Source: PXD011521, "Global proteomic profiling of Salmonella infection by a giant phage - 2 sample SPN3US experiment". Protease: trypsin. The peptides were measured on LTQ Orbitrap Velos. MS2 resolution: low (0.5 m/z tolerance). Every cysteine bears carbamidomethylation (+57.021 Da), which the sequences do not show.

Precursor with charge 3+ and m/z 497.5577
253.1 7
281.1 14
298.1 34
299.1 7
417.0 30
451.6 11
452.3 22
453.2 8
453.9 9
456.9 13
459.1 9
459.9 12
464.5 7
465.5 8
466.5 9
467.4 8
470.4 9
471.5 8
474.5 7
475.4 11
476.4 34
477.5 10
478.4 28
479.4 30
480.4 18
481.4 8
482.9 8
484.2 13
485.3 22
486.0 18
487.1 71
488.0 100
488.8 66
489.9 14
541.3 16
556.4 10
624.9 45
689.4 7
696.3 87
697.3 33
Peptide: LEHNIM[+15.9949]ELHSHD
Posterior probability: 90%
Monoisotopic mass: 1489.6620 Da; Error: -7.2 ppm; Bonds covered: 3 of 11; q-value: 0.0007; Observed mass: 1489.651 Da; Order not fixed by the main ion series: N4-D12
Marked peaks: 624.9 y10 2+; 417.0 y10 3+; 556.4 y9 2+; 253.1 y2-H2O; 689.4 y11 2+